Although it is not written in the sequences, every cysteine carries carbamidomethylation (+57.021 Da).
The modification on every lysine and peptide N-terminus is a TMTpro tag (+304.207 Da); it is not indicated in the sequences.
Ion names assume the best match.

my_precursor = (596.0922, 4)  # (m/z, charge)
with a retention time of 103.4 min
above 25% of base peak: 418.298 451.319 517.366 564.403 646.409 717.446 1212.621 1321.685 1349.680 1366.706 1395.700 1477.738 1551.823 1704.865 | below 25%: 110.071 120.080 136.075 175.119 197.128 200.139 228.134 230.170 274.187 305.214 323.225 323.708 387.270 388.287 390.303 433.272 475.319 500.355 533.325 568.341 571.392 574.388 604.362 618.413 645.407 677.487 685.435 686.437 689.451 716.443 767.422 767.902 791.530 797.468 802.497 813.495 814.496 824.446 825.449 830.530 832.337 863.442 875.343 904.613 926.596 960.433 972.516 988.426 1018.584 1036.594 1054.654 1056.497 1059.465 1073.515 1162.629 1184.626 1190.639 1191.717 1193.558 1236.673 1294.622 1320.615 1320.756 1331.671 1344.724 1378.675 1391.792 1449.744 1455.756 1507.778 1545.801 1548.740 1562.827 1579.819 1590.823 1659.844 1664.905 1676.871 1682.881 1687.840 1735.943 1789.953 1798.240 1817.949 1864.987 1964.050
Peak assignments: y1 +K 451.319, y2 +I 564.403, y3 +L 677.487, y4 +N 791.530, y5 +I 904.613, y8 +E(na)HQ 1320.756, y9 +A 1391.792, y10 +C 1551.823, y11 +L 1664.905, y12 +A 1735.943, y13 +E 1864.987, y14 +V 1964.050, b1 +L 418.298, b2 +V 517.366, b3 +E 646.409, b4 +A 717.446, b5 +L 830.530, b8 +CAE(na) 1212.621, b9 +H 1349.680, b10 +Q 1477.738, b11 +I 1590.823, b12 +N 1704.865, b13 +L 1817.949, y10-NH3++ 767.902, y11-NH3++ 824.446, b9-H2O 1331.671, b12-NH3 1687.840, a1 390.303, a3 618.413, a4 689.451, a8 1184.626, a9 1321.685, a10 1449.744, a11 1562.827, a12 1676.871, a13 1789.953, internal IN-CO 200.139, internal IN 228.134, immonium H 110.071, tag ion 305.214
Likeliest peptide: LVEALCAEHQINLIK with a sodium ion in place of a proton (+21.982 Da); the site is not settled
Certainty: strong, 90%

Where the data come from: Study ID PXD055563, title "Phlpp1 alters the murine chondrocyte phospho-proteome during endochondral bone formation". Material from Mus musculus was analysed. Sample details: material: chondrocytes; extract: total protein (unenriched); fraction: 12. Peptides were produced with trypsin as the protease. For these measurements the instrument was Orbitrap Fusion Lumos.